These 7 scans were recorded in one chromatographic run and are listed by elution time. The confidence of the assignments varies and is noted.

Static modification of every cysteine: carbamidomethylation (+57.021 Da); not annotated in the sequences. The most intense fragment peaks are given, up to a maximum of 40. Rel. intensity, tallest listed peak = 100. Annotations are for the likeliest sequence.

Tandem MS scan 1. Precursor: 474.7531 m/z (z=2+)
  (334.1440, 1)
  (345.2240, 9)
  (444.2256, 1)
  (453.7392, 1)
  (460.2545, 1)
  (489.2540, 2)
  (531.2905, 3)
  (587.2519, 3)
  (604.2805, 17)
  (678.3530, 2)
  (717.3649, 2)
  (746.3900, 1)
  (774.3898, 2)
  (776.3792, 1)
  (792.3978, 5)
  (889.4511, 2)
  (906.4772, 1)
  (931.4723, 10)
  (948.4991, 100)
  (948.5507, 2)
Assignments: none
Sequence: no confident match

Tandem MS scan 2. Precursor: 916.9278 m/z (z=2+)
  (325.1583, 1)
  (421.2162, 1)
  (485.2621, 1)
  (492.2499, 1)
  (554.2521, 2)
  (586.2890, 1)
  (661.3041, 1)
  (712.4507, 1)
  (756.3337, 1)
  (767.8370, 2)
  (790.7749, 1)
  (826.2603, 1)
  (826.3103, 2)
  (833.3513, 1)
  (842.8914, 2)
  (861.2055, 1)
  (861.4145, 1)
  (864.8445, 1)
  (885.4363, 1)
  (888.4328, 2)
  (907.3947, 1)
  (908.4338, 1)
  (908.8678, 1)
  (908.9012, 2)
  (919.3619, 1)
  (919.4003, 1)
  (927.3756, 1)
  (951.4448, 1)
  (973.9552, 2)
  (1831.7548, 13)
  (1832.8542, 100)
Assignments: none
Sequence: unknown

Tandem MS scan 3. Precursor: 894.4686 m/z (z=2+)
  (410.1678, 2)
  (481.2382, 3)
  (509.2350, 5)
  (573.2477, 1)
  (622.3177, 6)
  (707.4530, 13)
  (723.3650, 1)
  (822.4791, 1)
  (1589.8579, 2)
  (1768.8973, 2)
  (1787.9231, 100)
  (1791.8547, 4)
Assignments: none
Sequence: no reliable match

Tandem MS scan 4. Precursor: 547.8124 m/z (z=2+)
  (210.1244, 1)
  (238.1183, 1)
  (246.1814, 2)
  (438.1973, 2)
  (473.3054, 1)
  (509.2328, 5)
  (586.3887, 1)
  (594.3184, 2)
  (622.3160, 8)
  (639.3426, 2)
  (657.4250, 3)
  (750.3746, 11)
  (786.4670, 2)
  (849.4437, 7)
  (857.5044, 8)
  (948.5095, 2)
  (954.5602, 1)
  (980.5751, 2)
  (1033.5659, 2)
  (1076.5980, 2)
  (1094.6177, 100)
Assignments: none
Sequence: no reliable match

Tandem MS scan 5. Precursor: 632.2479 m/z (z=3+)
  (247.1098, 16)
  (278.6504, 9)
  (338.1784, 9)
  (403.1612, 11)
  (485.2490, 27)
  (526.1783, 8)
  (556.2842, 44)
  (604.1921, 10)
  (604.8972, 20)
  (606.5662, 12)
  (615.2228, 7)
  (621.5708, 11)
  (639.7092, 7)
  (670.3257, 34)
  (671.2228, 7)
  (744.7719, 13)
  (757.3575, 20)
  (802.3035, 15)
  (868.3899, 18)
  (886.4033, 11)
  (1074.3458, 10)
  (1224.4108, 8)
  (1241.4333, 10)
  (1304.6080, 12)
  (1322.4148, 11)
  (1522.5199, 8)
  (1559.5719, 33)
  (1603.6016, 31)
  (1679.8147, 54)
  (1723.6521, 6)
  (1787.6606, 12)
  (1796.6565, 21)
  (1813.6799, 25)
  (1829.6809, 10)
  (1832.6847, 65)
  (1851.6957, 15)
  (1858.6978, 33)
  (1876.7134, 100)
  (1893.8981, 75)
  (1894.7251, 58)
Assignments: none
Sequence: no peptide assigned

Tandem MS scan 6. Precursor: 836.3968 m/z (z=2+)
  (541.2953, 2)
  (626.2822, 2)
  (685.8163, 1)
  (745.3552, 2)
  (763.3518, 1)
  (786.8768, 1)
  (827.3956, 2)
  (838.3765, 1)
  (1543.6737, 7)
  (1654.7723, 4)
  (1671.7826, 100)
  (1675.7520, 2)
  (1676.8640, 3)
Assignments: none
Sequence: unassigned

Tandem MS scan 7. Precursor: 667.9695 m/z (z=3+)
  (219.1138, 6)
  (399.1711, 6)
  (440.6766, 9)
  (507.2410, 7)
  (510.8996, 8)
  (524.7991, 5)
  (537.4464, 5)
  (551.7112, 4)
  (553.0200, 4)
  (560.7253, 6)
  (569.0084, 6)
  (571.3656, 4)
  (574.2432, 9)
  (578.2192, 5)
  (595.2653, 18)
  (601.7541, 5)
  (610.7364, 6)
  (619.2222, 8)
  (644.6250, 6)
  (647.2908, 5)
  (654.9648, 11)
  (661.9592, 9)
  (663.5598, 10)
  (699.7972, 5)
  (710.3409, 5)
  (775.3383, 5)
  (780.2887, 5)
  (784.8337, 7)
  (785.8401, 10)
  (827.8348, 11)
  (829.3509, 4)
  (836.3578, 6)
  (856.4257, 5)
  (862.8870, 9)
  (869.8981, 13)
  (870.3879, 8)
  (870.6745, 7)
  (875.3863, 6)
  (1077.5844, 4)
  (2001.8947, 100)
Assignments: none
Sequence: unidentified

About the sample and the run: The analysed material came from Akkermansia muciniphila ATCC BAA-835. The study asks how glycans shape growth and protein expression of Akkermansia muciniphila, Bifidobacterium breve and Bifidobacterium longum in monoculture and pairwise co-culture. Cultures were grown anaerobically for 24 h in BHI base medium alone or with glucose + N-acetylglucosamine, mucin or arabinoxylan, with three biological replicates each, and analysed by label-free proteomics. The sample: strain: ATCC BAA-835; treatment: monoculture; medium: BHI base medium; material: cell pellet; time: 24 h. Peptides were produced with trypsin as the protease. The instrument in this experiment was timsTOF Pro.